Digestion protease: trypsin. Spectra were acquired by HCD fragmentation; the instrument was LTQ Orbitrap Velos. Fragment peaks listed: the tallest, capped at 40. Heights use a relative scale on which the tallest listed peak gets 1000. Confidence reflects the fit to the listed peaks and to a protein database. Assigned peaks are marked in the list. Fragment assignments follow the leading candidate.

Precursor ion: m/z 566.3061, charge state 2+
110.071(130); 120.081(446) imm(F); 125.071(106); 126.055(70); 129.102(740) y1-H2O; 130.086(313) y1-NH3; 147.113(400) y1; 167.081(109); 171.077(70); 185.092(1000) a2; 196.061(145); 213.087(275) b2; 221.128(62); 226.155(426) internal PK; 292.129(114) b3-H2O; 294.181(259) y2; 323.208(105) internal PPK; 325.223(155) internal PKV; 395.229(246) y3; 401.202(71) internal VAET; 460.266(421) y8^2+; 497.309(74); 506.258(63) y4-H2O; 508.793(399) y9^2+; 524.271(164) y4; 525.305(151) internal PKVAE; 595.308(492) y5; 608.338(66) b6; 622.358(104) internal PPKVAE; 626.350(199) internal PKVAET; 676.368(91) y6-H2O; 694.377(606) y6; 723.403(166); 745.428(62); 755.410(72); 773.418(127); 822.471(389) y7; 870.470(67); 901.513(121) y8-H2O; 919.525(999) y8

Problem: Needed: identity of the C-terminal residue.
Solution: Lysine, symbol K.

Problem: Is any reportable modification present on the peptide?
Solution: The answer is no.

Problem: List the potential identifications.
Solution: DPPKVAETFK (confident, 99%)

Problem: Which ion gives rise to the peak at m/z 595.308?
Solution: m/z 595.308 is y5: the last 5 residues (AETFK), charge 1+.

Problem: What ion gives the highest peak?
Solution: m/z 185.092: a2, the first 2 residues (DP), charge 1+, minus CO.